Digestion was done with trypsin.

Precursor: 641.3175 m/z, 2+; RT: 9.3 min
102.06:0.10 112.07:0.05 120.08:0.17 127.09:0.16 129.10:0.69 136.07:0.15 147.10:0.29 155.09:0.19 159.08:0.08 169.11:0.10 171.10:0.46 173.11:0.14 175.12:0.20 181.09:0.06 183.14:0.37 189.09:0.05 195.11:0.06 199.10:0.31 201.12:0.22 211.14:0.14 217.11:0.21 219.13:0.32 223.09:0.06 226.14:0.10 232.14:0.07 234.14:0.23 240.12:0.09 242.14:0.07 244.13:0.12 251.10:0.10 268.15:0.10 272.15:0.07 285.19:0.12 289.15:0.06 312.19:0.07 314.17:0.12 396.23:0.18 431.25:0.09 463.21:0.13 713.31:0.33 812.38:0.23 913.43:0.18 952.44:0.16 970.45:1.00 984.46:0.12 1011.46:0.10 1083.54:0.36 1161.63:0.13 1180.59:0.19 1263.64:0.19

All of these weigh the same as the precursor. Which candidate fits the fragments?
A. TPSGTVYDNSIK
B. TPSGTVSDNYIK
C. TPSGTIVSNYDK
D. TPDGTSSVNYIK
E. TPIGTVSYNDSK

E.

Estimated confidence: 99%
Peaks accounted for:
199.10,b2
234.14,y2
312.19,b3
463.21,y4
713.31,y6
812.38,y7
913.43,y8
952.44,y9-H2O
970.45,y9
1083.54,y10
1180.59,y11